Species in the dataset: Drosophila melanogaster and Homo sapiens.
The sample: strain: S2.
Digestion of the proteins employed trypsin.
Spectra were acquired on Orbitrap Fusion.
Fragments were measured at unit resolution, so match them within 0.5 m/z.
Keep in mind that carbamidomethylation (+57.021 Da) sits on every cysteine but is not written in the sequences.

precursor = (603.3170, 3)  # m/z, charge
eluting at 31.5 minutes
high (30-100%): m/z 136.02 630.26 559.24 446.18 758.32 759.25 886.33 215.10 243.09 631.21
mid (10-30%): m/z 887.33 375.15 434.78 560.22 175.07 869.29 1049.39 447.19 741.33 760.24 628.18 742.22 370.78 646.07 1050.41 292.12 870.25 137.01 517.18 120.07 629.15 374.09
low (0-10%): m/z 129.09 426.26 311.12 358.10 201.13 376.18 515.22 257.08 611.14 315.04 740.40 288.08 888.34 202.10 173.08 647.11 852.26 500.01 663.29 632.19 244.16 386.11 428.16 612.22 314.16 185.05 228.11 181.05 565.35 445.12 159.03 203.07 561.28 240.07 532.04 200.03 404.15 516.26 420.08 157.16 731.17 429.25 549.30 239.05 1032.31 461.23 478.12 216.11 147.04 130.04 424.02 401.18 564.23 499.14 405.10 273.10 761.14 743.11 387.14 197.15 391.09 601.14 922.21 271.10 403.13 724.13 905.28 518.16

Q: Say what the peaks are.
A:
Y immonium	136.02
y1	175.07
a2	215.10
b2	243.09
y2	288.08
y3-NH3	358.10
b3	374.09
y3	375.15
y3+i	376.18
y4-H2O	428.16
y8-H2O²⁺	434.78
b4	445.12
y4	446.18
y4+i	447.19
y5	559.24
y5+i	560.22
b6-H2O	628.18
y6	630.26
y6+i	631.21
b6	646.07
b6+i	647.11
y7-H2O	740.40
y7-NH3 or b7-H2O	741.33
y7	758.32
y8	886.33
y8+i	887.33
y9	1049.39

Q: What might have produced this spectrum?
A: LEMASNLYQQALASLR
Probability: 0.99

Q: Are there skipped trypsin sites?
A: There are none.